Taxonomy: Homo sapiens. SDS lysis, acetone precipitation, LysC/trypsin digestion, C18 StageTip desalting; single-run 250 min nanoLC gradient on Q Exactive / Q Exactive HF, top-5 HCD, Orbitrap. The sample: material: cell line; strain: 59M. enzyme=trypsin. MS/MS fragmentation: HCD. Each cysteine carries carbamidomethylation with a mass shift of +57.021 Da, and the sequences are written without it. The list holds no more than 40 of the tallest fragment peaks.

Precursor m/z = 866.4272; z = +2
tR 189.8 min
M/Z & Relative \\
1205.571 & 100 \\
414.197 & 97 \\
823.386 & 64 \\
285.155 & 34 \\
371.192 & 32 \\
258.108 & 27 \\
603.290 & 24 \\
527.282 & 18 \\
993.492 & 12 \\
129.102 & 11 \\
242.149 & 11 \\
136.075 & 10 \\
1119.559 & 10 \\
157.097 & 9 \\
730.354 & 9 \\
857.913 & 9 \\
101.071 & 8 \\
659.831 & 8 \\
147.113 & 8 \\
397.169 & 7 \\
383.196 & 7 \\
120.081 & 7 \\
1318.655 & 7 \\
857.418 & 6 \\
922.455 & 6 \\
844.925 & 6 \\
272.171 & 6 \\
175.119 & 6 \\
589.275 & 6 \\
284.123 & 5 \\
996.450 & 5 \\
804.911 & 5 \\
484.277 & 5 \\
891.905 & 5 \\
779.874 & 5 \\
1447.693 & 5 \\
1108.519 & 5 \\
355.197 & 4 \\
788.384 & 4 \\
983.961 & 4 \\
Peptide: [Carbamyl]-LQELPDAVPHGEMPR (confidence 0.99)
Molecular formula: C74H118N22O24S; Monoisotopic mass: 1730.8410 Da; Precursor error: -0.7 ppm; Protein: DNA replication licensing factor MCM5 (MCM5, P33992); Location: 229-243; Residues the ladder does not order: P9-H10, G11-M13
Fragment ions: 101.07: Imm-Q, 129.10: a1, 157.10: b1, 175.12: y1, 258.11: int QE, 272.17: y2, 284.12: int PDA, 285.16: b2, 371.19: int QEL, 397.17: b3-NH3, 414.20: b3, 527.28: b4, 589.28: y5, 603.29: y11^2, 659.83: y12^2, 779.87: y14-NH3^2, 788.38: y14^2, 823.39: y7, 857.42: parent-H2O^2, 857.91: parent-NH3^2, 922.46: y8, 993.49: y9, 1108.52: y10, 1205.57: y11, 1318.66: y12, 1447.69: y13